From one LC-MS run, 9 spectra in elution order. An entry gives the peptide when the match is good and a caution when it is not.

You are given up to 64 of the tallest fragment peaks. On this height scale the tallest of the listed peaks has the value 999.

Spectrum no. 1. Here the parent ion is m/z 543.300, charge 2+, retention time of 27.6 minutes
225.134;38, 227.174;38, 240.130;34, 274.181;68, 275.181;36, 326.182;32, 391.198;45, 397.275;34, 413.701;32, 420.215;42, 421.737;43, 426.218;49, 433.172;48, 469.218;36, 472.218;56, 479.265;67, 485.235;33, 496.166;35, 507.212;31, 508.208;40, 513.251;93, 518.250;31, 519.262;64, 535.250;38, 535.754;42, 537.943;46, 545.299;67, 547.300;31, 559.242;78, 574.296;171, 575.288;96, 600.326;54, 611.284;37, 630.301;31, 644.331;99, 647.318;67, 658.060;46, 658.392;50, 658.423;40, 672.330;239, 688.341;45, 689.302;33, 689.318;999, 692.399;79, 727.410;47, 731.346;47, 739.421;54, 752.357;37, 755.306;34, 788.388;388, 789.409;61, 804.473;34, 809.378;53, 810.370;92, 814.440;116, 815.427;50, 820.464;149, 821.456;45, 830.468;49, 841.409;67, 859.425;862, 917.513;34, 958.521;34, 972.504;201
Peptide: ILAVN[+0.9840]GQDVR
Match probability: 99%
Alternatives: none close
Mods: deamidation on N5
Monoisotopic mass: 1084.5877 Da
Taxon: Homo sapiens
Residues whose order the peaks leave open: G6-R10
Peaks accounted for:
225.134;38 <unassigned>, 227.174;38 <b2>, 240.130;34 <unassigned>, 274.181;68 <unassigned>, 275.181;36 <unassigned>, 326.182;32 <unassigned>, 391.198;45 <unassigned>, 397.275;34 <b4>, 413.701;32 <unassigned>, 420.215;42 <unassigned>, 421.737;43 <unassigned>, 426.218;49 <unassigned>, 433.172;48 <unassigned>, 469.218;36 <unassigned>, 472.218;56 <unassigned>, 479.265;67 <unassigned>, 485.235;33 <unassigned>, 496.166;35 <unassigned>, 507.212;31 <unassigned>, 508.208;40 <unassigned>, 513.251;93 <unassigned>, 518.250;31 <unassigned>, 519.262;64 <unassigned>, 535.250;38 <unassigned>, 535.754;42 <unassigned>, 537.943;46 <unassigned>, 545.299;67 <unassigned>, 547.300;31 <unassigned>, 559.242;78 <unassigned>, 574.296;171 <y5>, 575.288;96 <unassigned>, 600.326;54 <unassigned>, 611.284;37 <unassigned>, 630.301;31 <unassigned>, 644.331;99 <unassigned>, 647.318;67 <unassigned>, 658.060;46 <unassigned>, 658.392;50 <unassigned>, 658.423;40 <unassigned>, 672.330;239 <unassigned>, 688.341;45 <unassigned>, 689.302;33 <unassigned>, 689.318;999 <y6>, 692.399;79 <unassigned>, 727.410;47 <unassigned>, 731.346;47 <unassigned>, 739.421;54 <unassigned>, 752.357;37 <unassigned>, 755.306;34 <unassigned>, 788.388;388 <y7>, 789.409;61 <unassigned>, 804.473;34 <unassigned>, 809.378;53 <unassigned>, 810.370;92 <unassigned>, 814.440;116 <unassigned>, 815.427;50 <unassigned>, 820.464;149 <unassigned>, 821.456;45 <unassigned>, 830.468;49 <unassigned>, 841.409;67 <y8-H2O>, 859.425;862 <y8>, 917.513;34 <unassigned>, 958.521;34 <unassigned>, 972.504;201 <y9>

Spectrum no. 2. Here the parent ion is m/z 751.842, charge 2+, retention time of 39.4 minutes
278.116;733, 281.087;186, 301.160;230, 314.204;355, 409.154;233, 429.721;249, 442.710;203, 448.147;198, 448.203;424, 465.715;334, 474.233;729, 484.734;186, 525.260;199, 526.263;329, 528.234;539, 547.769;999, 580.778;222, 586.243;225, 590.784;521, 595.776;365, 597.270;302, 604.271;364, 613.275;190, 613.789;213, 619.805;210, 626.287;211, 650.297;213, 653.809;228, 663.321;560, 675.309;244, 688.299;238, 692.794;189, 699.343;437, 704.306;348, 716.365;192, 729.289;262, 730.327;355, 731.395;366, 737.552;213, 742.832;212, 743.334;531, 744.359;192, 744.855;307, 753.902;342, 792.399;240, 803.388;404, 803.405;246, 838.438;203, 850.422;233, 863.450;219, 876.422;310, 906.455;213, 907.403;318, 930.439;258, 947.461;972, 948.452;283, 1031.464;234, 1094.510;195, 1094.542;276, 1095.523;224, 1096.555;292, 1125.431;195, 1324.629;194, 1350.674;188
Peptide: QYKPSASNAFMVC[+57.0215]
Match probability: 50%
Alternatives: other [50%]
Peaks accounted for:
278.116;733 <y2>, 281.087;186 <unassigned>, 301.160;230 <unassigned>, 314.204;355 <unassigned>, 409.154;233 <y3>, 429.721;249 <unassigned>, 442.710;203 <unassigned>, 448.147;198 <unassigned>, 448.203;424 <unassigned>, 465.715;334 <b9-NH3++>, 474.233;729 <b9++>, 484.734;186 <unassigned>, 525.260;199 <unassigned>, 526.263;329 <unassigned>, 528.234;539 <unassigned>, 547.769;999 <b10++>, 580.778;222 <unassigned>, 586.243;225 <unassigned>, 590.784;521 <unassigned>, 595.776;365 <unassigned>, 597.270;302 <y11-H2O++>, 604.271;364 <b11-H2O++>, 613.275;190 <b11++>, 613.789;213 <unassigned>, 619.805;210 <unassigned>, 626.287;211 <unassigned>, 650.297;213 <unassigned>, 653.809;228 <b12-H2O++>, 663.321;560 <unassigned>, 675.309;244 <unassigned>, 688.299;238 <unassigned>, 692.794;189 <unassigned>, 699.343;437 <unassigned>, 704.306;348 <unassigned>, 716.365;192 <unassigned>, 729.289;262 <unassigned>, 730.327;355 <unassigned>, 731.395;366 <unassigned>, 737.552;213 <unassigned>, 742.832;212 <p-H2O++>, 743.334;531 <p-NH3++>, 744.359;192 <b7-H2O>, 744.855;307 <unassigned>, 753.902;342 <unassigned>, 792.399;240 <unassigned>, 803.388;404 <unassigned>, 803.405;246 <unassigned>, 838.438;203 <unassigned>, 850.422;233 <unassigned>, 863.450;219 <unassigned>, 876.422;310 <b8>, 906.455;213 <unassigned>, 907.403;318 <unassigned>, 930.439;258 <b9-NH3>, 947.461;972 <b9>, 948.452;283 <unassigned>, 1031.464;234 <unassigned>, 1094.510;195 <unassigned>, 1094.542;276 <b10>, 1095.523;224 <unassigned>, 1096.555;292 <unassigned>, 1125.431;195 <unassigned>, 1324.629;194 <b12>, 1350.674;188 <unassigned>

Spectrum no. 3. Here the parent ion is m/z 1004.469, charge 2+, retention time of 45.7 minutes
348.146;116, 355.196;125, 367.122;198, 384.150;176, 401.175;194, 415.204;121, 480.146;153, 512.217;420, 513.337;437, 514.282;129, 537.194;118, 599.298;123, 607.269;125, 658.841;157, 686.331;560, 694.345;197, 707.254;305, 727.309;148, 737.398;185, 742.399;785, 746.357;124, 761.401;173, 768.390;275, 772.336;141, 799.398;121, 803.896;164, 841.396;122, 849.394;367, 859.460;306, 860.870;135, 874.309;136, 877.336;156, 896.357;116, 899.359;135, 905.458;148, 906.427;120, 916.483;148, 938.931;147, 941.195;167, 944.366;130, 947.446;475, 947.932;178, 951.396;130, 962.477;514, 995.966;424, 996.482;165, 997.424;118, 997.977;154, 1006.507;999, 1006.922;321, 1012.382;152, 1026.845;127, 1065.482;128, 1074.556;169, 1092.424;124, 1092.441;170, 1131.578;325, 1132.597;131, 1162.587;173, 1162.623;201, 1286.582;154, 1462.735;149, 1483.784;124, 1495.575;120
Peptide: NPN[+0.9840]GYC[+57.0215]GLGGTGVSC[+57.0215]PVGIK
Match probability: 70%
Alternatives: other [30%]
Peaks accounted for:
348.146;116 <unassigned>, 355.196;125 <unassigned>, 367.122;198 <b4-NH3>, 384.150;176 <b4>, 401.175;194 <unassigned>, 415.204;121 <unassigned>, 480.146;153 <unassigned>, 512.217;420 <unassigned>, 513.337;437 <y5>, 514.282;129 <unassigned>, 537.194;118 <unassigned>, 599.298;123 <unassigned>, 607.269;125 <unassigned>, 658.841;157 <unassigned>, 686.331;560 <unassigned>, 694.345;197 <unassigned>, 707.254;305 <b6>, 727.309;148 <unassigned>, 737.398;185 <unassigned>, 742.399;785 <y7-H2O>, 746.357;124 <unassigned>, 761.401;173 <unassigned>, 768.390;275 <unassigned>, 772.336;141 <unassigned>, 799.398;121 <unassigned>, 803.896;164 <y16-H2O++>, 841.396;122 <y17++>, 849.394;367 <unassigned>, 859.460;306 <y8>, 860.870;135 <unassigned>, 874.309;136 <unassigned>, 877.336;156 <b8>, 896.357;116 <unassigned>, 899.359;135 <unassigned>, 905.458;148 <unassigned>, 906.427;120 <unassigned>, 916.483;148 <y9>, 938.931;147 <y19-NH3++>, 941.195;167 <unassigned>, 944.366;130 <unassigned>, 947.446;475 <y19++>, 947.932;178 <unassigned>, 951.396;130 <unassigned>, 962.477;514 <unassigned>, 995.966;424 <p-NH3++>, 996.482;165 <unassigned>, 997.424;118 <unassigned>, 997.977;154 <unassigned>, 1006.507;999 <unassigned>, 1006.922;321 <unassigned>, 1012.382;152 <unassigned>, 1026.845;127 <unassigned>, 1065.482;128 <unassigned>, 1074.556;169 <y11>, 1092.424;124 <unassigned>, 1092.441;170 <b11>, 1131.578;325 <y12>, 1132.597;131 <unassigned>, 1162.587;173 <unassigned>, 1162.623;201 <unassigned>, 1286.582;154 <unassigned>, 1462.735;149 <unassigned>, 1483.784;124 <unassigned>, 1495.575;120 <b15>

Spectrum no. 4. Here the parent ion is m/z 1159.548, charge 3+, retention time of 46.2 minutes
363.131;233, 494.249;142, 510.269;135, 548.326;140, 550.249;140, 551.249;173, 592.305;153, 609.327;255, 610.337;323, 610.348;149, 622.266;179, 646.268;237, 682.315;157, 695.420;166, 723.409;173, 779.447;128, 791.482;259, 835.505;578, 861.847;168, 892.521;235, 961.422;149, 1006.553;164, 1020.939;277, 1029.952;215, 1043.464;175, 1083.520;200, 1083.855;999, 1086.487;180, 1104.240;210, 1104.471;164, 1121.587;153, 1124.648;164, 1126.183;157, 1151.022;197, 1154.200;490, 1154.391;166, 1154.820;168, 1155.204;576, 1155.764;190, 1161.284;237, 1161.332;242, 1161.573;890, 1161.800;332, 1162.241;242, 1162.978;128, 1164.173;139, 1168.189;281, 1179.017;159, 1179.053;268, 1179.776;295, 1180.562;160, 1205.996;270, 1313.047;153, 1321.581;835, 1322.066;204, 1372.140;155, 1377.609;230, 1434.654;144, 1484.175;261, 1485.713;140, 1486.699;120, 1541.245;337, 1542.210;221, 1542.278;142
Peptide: NNPAIVIIGNNGQIHYDHQ[+0.9840]NDGASQALASC[+57.0215]QR
Match probability: 60%
Alternatives: NNPAIVIIGNN[+0.9840]GQIHYDHQNDGASQALASC[+57.0215]QR [10%]; NNPAIVIIGNNGQIHYDHQN[+0.9840]DGASQALASC[+57.0215]QR [10%]; other [20%]
The doubt is over which residue is modified.
Peaks accounted for under the best match:
363.131;233 <unassigned>, 494.249;142 <unassigned>, 510.269;135 <b5>, 548.326;140 <unassigned>, 550.249;140 <y4>, 551.249;173 <unassigned>, 592.305;153 <b6-NH3>, 609.327;255 <b6>, 610.337;323 <unassigned>, 610.348;149 <unassigned>, 622.266;179 <unassigned>, 646.268;237 <unassigned>, 682.315;157 <unassigned>, 695.420;166 <unassigned>, 723.409;173 <unassigned>, 779.447;128 <unassigned>, 791.482;259 <unassigned>, 835.505;578 <b8>, 861.847;168 <unassigned>, 892.521;235 <b9>, 961.422;149 <y17++>, 1006.553;164 <b10>, 1020.939;277 <y18-H2O++>, 1029.952;215 <y18++>, 1043.464;175 <unassigned>, 1083.520;200 <y30+++>, 1083.855;999 <unassigned>, 1086.487;180 <y19++>, 1104.240;210 <unassigned>, 1104.471;164 <unassigned>, 1121.587;153 <unassigned>, 1124.648;164 <unassigned>, 1126.183;157 <unassigned>, 1151.022;197 <unassigned>, 1154.200;490 <unassigned>, 1154.391;166 <unassigned>, 1154.820;168 <unassigned>, 1155.204;576 <unassigned>, 1155.764;190 <unassigned>, 1161.284;237 <unassigned>, 1161.332;242 <unassigned>, 1161.573;890 <unassigned>, 1161.800;332 <unassigned>, 1162.241;242 <unassigned>, 1162.978;128 <unassigned>, 1164.173;139 <unassigned>, 1168.189;281 <unassigned>, 1179.017;159 <y21++>, 1179.053;268 <unassigned>, 1179.776;295 <unassigned>, 1180.562;160 <unassigned>, 1205.996;270 <unassigned>, 1313.047;153 <y24-NH3++>, 1321.581;835 <y24++>, 1322.066;204 <unassigned>, 1372.140;155 <b26++>, 1377.609;230 <y13>, 1434.654;144 <y26++>, 1484.175;261 <y27++>, 1485.713;140 <unassigned>, 1486.699;120 <unassigned>, 1541.245;337 <unassigned>, 1542.210;221 <unassigned>, 1542.278;142 <unassigned>

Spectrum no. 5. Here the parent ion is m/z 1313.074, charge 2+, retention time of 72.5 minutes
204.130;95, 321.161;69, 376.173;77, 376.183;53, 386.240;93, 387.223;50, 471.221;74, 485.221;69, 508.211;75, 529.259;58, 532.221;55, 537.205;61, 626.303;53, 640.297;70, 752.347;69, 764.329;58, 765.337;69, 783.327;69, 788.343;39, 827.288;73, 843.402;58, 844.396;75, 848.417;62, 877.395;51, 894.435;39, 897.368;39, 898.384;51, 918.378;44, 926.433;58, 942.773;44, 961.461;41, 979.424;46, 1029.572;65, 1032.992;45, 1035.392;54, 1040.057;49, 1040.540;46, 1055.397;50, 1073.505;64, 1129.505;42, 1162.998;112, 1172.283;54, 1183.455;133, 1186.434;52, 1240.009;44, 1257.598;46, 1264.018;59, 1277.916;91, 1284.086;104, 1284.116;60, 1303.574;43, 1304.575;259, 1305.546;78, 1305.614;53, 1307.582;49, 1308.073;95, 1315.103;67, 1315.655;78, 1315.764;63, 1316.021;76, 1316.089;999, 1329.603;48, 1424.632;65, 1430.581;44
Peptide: SVNLDQWTQEQIQC[+57.0215]MQEMGN[+0.9840]GK
Match probability: 30%
Alternatives: other [70%]
Peaks accounted for:
204.130;95 <y2>, 321.161;69 <unassigned>, 376.173;77 <unassigned>, 376.183;53 <y4>, 386.240;93 <unassigned>, 387.223;50 <unassigned>, 471.221;74 <internal-NLDQ>, 485.221;69 <unassigned>, 508.211;75 <unassigned>, 529.259;58 <b5>, 532.221;55 <unassigned>, 537.205;61 <unassigned>, 626.303;53 <unassigned>, 640.297;70 <b6-NH3>, 752.347;69 <unassigned>, 764.329;58 <y7>, 765.337;69 <unassigned>, 783.327;69 <unassigned>, 788.343;39 <unassigned>, 827.288;73 <unassigned>, 843.402;58 <b7>, 844.396;75 <unassigned>, 848.417;62 <unassigned>, 877.395;51 <unassigned>, 894.435;39 <unassigned>, 897.368;39 <unassigned>, 898.384;51 <unassigned>, 918.378;44 <unassigned>, 926.433;58 <b8-H2O>, 942.773;44 <unassigned>, 961.461;41 <unassigned>, 979.424;46 <unassigned>, 1029.572;65 <unassigned>, 1032.992;45 <unassigned>, 1035.392;54 <unassigned>, 1040.057;49 <unassigned>, 1040.540;46 <unassigned>, 1055.397;50 <y9>, 1073.505;64 <unassigned>, 1129.505;42 <unassigned>, 1162.998;112 <y19++>, 1172.283;54 <unassigned>, 1183.455;133 <y10>, 1186.434;52 <unassigned>, 1240.009;44 <unassigned>, 1257.598;46 <unassigned>, 1264.018;59 <unassigned>, 1277.916;91 <unassigned>, 1284.086;104 <unassigned>, 1284.116;60 <unassigned>, 1303.574;43 <unassigned>, 1304.575;259 <p-NH3++>, 1305.546;78 <unassigned>, 1305.614;53 <unassigned>, 1307.582;49 <unassigned>, 1308.073;95 <unassigned>, 1315.103;67 <unassigned>, 1315.655;78 <unassigned>, 1315.764;63 <unassigned>, 1316.021;76 <unassigned>, 1316.089;999 <unassigned>, 1329.603;48 <b11>, 1424.632;65 <unassigned>, 1430.581;44 <unassigned>

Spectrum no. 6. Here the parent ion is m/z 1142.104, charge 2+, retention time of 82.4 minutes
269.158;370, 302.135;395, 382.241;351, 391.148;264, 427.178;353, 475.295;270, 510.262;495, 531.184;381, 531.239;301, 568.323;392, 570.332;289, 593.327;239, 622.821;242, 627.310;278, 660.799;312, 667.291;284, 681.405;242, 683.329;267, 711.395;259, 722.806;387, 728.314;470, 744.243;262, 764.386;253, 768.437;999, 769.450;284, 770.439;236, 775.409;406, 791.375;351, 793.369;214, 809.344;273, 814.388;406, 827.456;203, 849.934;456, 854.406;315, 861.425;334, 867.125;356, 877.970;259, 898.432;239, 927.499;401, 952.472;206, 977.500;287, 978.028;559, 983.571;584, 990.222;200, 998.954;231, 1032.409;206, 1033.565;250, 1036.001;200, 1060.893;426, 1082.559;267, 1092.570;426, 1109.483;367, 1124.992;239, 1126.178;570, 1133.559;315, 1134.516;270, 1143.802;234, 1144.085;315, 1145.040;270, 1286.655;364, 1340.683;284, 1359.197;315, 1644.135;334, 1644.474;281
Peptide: LSELSNSQQSVQTLSLWLIH
Match probability: 80%
Alternatives: other [20%]
Peaks accounted for:
269.158;370 <y2>, 302.135;395 <unassigned>, 382.241;351 <y3>, 391.148;264 <unassigned>, 427.178;353 <unassigned>, 475.295;270 <unassigned>, 510.262;495 <unassigned>, 531.184;381 <unassigned>, 531.239;301 <unassigned>, 568.323;392 <y4>, 570.332;289 <unassigned>, 593.327;239 <unassigned>, 622.821;242 <unassigned>, 627.310;278 <b6-NH3>, 660.799;312 <unassigned>, 667.291;284 <unassigned>, 681.405;242 <y5>, 683.329;267 <unassigned>, 711.395;259 <unassigned>, 722.806;387 <unassigned>, 728.314;470 <unassigned>, 744.243;262 <unassigned>, 764.386;253 <unassigned>, 768.437;999 <y6>, 769.450;284 <unassigned>, 770.439;236 <unassigned>, 775.409;406 <unassigned>, 791.375;351 <unassigned>, 793.369;214 <unassigned>, 809.344;273 <unassigned>, 814.388;406 <unassigned>, 827.456;203 <unassigned>, 849.934;456 <unassigned>, 854.406;315 <unassigned>, 861.425;334 <unassigned>, 867.125;356 <unassigned>, 877.970;259 <unassigned>, 898.432;239 <unassigned>, 927.499;401 <unassigned>, 952.472;206 <unassigned>, 977.500;287 <y17++>, 978.028;559 <unassigned>, 983.571;584 <unassigned>, 990.222;200 <unassigned>, 998.954;231 <unassigned>, 1032.409;206 <unassigned>, 1033.565;250 <unassigned>, 1036.001;200 <unassigned>, 1060.893;426 <unassigned>, 1082.559;267 <unassigned>, 1092.570;426 <unassigned>, 1109.483;367 <unassigned>, 1124.992;239 <unassigned>, 1126.178;570 <unassigned>, 1133.559;315 <unassigned>, 1134.516;270 <unassigned>, 1143.802;234 <unassigned>, 1144.085;315 <unassigned>, 1145.040;270 <unassigned>, 1286.655;364 <unassigned>, 1340.683;284 <unassigned>, 1359.197;315 <unassigned>, 1644.135;334 <unassigned>, 1644.474;281 <unassigned>

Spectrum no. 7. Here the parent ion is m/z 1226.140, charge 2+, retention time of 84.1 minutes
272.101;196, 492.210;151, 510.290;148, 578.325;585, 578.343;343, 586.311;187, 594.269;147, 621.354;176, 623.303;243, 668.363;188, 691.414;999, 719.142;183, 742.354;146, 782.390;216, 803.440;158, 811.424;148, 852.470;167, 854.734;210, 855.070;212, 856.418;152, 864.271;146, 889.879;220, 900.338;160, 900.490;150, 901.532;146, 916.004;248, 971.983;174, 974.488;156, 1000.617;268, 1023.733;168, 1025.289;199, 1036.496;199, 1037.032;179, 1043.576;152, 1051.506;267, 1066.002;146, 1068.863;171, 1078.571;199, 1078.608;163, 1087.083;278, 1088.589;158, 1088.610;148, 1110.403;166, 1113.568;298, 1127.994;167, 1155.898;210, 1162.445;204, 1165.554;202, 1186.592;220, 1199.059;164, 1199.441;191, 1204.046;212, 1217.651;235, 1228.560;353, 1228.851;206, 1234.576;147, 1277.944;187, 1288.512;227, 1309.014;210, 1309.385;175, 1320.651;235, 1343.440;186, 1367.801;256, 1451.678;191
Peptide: LHDLVLPLVMGVQQGEVLGSSPY
Match probability: 65%
Alternatives: other [35%]
Peaks accounted for:
272.101;196 <unassigned>, 492.210;151 <y5-H2O>, 510.290;148 <unassigned>, 578.325;585 <b5>, 578.343;343 <unassigned>, 586.311;187 <unassigned>, 594.269;147 <unassigned>, 621.354;176 <unassigned>, 623.303;243 <y6>, 668.363;188 <unassigned>, 691.414;999 <b6>, 719.142;183 <unassigned>, 742.354;146 <unassigned>, 782.390;216 <unassigned>, 803.440;158 <unassigned>, 811.424;148 <unassigned>, 852.470;167 <unassigned>, 854.734;210 <unassigned>, 855.070;212 <unassigned>, 856.418;152 <unassigned>, 864.271;146 <unassigned>, 889.879;220 <unassigned>, 900.338;160 <unassigned>, 900.490;150 <unassigned>, 901.532;146 <unassigned>, 916.004;248 <unassigned>, 971.983;174 <unassigned>, 974.488;156 <unassigned>, 1000.617;268 <b9>, 1023.733;168 <unassigned>, 1025.289;199 <unassigned>, 1036.496;199 <y10>, 1037.032;179 <unassigned>, 1043.576;152 <b20++>, 1051.506;267 <unassigned>, 1066.002;146 <unassigned>, 1068.863;171 <unassigned>, 1078.571;199 <b21-NH3++>, 1078.608;163 <unassigned>, 1087.083;278 <b21++>, 1088.589;158 <unassigned>, 1088.610;148 <unassigned>, 1110.403;166 <unassigned>, 1113.568;298 <unassigned>, 1127.994;167 <unassigned>, 1155.898;210 <unassigned>, 1162.445;204 <unassigned>, 1165.554;202 <unassigned>, 1186.592;220 <unassigned>, 1199.059;164 <unassigned>, 1199.441;191 <unassigned>, 1204.046;212 <unassigned>, 1217.651;235 <p-NH3++>, 1228.560;353 <unassigned>, 1228.851;206 <unassigned>, 1234.576;147 <unassigned>, 1277.944;187 <unassigned>, 1288.512;227 <unassigned>, 1309.014;210 <unassigned>, 1309.385;175 <unassigned>, 1320.651;235 <y13>, 1343.440;186 <unassigned>, 1367.801;256 <unassigned>, 1451.678;191 <y14>

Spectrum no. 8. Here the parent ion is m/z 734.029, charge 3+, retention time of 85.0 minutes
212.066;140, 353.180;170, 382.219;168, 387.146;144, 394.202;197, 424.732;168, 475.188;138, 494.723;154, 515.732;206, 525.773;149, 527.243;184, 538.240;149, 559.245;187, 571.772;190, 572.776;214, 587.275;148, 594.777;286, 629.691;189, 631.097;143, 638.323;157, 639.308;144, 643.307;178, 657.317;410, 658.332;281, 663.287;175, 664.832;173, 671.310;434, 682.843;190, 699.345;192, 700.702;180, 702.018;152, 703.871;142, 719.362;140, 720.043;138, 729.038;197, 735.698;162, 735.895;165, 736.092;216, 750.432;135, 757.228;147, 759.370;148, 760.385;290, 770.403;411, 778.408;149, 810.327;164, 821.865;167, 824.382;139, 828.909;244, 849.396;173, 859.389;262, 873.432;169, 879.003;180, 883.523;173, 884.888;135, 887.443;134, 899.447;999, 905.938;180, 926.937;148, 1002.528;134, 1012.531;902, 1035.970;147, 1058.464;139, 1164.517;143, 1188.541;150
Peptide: YHEQLSTQ[+0.9840]SLIELFESFK
Match probability: 90%
Alternatives: none close
Mods: deamidation on Q8
Monoisotopic mass: 2199.0736 Da
Taxon: Homo sapiens
Residues whose order the peaks leave open: Y1-L5, S6-T7, F14-K18
Peaks accounted for:
212.066;140 <unassigned>, 353.180;170 <unassigned>, 382.219;168 <unassigned>, 387.146;144 <unassigned>, 394.202;197 <unassigned>, 424.732;168 <unassigned>, 475.188;138 <unassigned>, 494.723;154 <b8++>, 515.732;206 <unassigned>, 525.773;149 <unassigned>, 527.243;184 <unassigned>, 538.240;149 <b9++>, 559.245;187 <unassigned>, 571.772;190 <unassigned>, 572.776;214 <unassigned>, 587.275;148 <unassigned>, 594.777;286 <b10++>, 629.691;189 <unassigned>, 631.097;143 <unassigned>, 638.323;157 <unassigned>, 639.308;144 <y5-H2O>, 643.307;178 <unassigned>, 657.317;410 <y5>, 658.332;281 <unassigned>, 663.287;175 <unassigned>, 664.832;173 <unassigned>, 671.310;434 <b5>, 682.843;190 <unassigned>, 699.345;192 <unassigned>, 700.702;180 <unassigned>, 702.018;152 <unassigned>, 703.871;142 <unassigned>, 719.362;140 <unassigned>, 720.043;138 <unassigned>, 729.038;197 <unassigned>, 735.698;162 <unassigned>, 735.895;165 <unassigned>, 736.092;216 <unassigned>, 750.432;135 <unassigned>, 757.228;147 <unassigned>, 759.370;148 <unassigned>, 760.385;290 <unassigned>, 770.403;411 <y6>, 778.408;149 <unassigned>, 810.327;164 <unassigned>, 821.865;167 <unassigned>, 824.382;139 <unassigned>, 828.909;244 <unassigned>, 849.396;173 <unassigned>, 859.389;262 <b7>, 873.432;169 <unassigned>, 879.003;180 <unassigned>, 883.523;173 <unassigned>, 884.888;135 <unassigned>, 887.443;134 <unassigned>, 899.447;999 <y7>, 905.938;180 <unassigned>, 926.937;148 <unassigned>, 1002.528;134 <unassigned>, 1012.531;902 <y8>, 1035.970;147 <unassigned>, 1058.464;139 <unassigned>, 1164.517;143 <unassigned>, 1188.541;150 <b10>

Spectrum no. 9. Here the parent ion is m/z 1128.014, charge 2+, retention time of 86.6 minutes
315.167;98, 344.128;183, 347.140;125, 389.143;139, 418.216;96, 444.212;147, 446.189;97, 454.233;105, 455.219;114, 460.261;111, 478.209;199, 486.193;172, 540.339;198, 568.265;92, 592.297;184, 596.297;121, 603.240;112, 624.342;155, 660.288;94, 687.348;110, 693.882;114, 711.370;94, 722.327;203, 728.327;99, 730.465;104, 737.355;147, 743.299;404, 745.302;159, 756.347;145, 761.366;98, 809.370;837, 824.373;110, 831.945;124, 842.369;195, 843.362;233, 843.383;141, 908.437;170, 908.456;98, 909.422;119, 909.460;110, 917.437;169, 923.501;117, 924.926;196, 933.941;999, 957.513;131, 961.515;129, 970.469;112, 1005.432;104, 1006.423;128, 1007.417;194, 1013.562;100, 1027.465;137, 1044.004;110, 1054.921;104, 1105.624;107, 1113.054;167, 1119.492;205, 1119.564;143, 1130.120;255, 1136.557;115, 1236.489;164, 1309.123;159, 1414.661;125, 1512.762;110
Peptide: AMDAPQEVYNDIVSMISEDK
Match probability: 99%
Alternatives: none close
Mods: none
Monoisotopic mass: 2254.0134 Da
Taxon: Homo sapiens
Residues whose order the peaks leave open: A1-A4, Q6-E7, D11-I12, M15-I16, S17-K20
Peaks accounted for:
315.167;98 <unassigned>, 344.128;183 <unassigned>, 347.140;125 <unassigned>, 389.143;139 <b4>, 418.216;96 <unassigned>, 444.212;147 <unassigned>, 446.189;97 <unassigned>, 454.233;105 <unassigned>, 455.219;114 <unassigned>, 460.261;111 <unassigned>, 478.209;199 <y4>, 486.193;172 <b5>, 540.339;198 <unassigned>, 568.265;92 <unassigned>, 592.297;184 <unassigned>, 596.297;121 <unassigned>, 603.240;112 <unassigned>, 624.342;155 <unassigned>, 660.288;94 <unassigned>, 687.348;110 <unassigned>, 693.882;114 <unassigned>, 711.370;94 <unassigned>, 722.327;203 <y6>, 728.327;99 <unassigned>, 730.465;104 <unassigned>, 737.355;147 <unassigned>, 743.299;404 <b7>, 745.302;159 <unassigned>, 756.347;145 <unassigned>, 761.366;98 <unassigned>, 809.370;837 <y7>, 824.373;110 <b8-H2O>, 831.945;124 <unassigned>, 842.369;195 <b8>, 843.362;233 <unassigned>, 843.383;141 <unassigned>, 908.437;170 <y8>, 908.456;98 <unassigned>, 909.422;119 <unassigned>, 909.460;110 <unassigned>, 917.437;169 <unassigned>, 923.501;117 <unassigned>, 924.926;196 <y16-H2O++>, 933.941;999 <y16++>, 957.513;131 <unassigned>, 961.515;129 <unassigned>, 970.469;112 <unassigned>, 1005.432;104 <b9>, 1006.423;128 <unassigned>, 1007.417;194 <unassigned>, 1013.562;100 <unassigned>, 1027.465;137 <unassigned>, 1044.004;110 <unassigned>, 1054.921;104 <unassigned>, 1105.624;107 <unassigned>, 1113.054;167 <unassigned>, 1119.492;205 <b10>, 1119.564;143 <unassigned>, 1130.120;255 <unassigned>, 1136.557;115 <y10>, 1236.489;164 <unassigned>, 1309.123;159 <unassigned>, 1414.661;125 <unassigned>, 1512.762;110 <unassigned>

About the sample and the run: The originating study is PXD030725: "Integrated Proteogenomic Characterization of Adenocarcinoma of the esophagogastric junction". Sample: Homo sapiens. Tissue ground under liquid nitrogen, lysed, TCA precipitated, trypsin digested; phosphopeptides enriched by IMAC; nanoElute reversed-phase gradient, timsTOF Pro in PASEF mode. Recorded for this sample: material: esophagogastric junction tissue. Digestion was done with trypsin.